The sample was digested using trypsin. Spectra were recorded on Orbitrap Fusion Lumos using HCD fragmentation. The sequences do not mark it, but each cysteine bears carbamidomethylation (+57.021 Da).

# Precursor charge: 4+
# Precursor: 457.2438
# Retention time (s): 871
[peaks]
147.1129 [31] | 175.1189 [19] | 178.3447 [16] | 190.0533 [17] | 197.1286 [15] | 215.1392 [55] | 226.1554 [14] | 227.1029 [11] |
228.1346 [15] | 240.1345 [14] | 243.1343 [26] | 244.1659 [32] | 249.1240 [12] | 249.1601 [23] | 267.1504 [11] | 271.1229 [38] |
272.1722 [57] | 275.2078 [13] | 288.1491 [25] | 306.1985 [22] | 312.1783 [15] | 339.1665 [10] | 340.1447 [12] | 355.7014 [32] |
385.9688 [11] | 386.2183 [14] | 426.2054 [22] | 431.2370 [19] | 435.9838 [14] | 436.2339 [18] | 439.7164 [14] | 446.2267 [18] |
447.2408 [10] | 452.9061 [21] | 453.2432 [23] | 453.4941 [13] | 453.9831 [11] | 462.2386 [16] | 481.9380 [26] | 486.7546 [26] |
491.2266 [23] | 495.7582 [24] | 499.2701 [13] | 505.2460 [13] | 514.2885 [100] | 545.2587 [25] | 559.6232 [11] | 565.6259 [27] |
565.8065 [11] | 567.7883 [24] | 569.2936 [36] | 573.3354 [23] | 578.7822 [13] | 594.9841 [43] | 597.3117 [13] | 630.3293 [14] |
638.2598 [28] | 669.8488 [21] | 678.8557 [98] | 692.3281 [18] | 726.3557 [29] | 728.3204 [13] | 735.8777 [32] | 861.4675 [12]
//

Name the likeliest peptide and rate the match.
IELNPEKEEDEKKPK - very high

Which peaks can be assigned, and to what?
678.8557 [y11^2+]; 215.1392 [a2]; 735.8777 [y12^2+]; 244.1659 [y2]; 147.1129 [y1]; 243.1343 [b2]; 453.2432 [y11^3+ M+1]; 306.1985 [y5-18^2+]; 452.9061 [y11^3+]; 669.8488 [y11-18^2+]; 226.1554 [y2-18]; 630.3293 [y10^2+]; 565.8065 [y9^2+]

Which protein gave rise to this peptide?
Methionine--tRNA ligase, chloroplastic/mitochondrial (OVA1, Q9M2T9), residues 580 to 594 (shared; other genes: 3).